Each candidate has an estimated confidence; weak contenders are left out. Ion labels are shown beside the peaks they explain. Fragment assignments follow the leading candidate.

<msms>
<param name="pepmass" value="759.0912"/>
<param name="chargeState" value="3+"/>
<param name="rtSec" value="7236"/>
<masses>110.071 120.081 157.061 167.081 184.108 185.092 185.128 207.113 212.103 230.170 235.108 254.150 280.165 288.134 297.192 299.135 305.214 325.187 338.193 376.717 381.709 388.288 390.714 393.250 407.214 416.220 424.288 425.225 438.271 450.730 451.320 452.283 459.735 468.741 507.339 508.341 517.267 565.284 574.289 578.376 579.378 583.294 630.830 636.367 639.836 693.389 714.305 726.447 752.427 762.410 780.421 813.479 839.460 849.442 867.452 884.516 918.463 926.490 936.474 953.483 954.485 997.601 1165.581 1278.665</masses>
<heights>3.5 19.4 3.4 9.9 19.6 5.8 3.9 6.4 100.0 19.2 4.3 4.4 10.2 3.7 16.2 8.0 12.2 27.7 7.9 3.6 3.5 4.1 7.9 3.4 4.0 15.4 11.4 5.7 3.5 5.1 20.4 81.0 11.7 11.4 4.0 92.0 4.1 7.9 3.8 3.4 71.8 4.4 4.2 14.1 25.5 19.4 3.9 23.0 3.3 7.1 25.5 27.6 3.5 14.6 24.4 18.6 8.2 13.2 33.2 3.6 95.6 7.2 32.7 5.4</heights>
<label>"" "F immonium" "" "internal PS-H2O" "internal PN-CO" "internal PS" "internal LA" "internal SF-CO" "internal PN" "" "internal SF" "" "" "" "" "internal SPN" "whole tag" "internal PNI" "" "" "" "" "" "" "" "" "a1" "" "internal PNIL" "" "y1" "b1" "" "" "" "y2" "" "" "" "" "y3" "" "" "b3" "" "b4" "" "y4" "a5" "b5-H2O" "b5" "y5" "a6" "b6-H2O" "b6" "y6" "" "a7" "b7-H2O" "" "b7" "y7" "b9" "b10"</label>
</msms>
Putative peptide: [TMTpro]-FPSGSSSPNILASFAGK[TMTpro] - very high
Mods: a TMTpro tag on the N-terminus and a TMTpro tag on K17
Formula: C91[13C]14H165N21[15N]4O30
Intensity explained: 80%
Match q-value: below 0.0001
Protein: Coiled-coil domain-containing protein 80 (CCDC80, Q76M96)
Location: 132-148
Organism: Homo sapiens
Neutral mass: 2274.252 Da
Residues whose order the peaks leave open: P2-S3, P8-N9

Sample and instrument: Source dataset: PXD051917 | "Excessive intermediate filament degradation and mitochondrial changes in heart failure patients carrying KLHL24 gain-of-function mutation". Species sampled: Homo sapiens. Digestion: trypsin. Spectra were recorded on Orbitrap Exploris 480 using HCD fragmentation.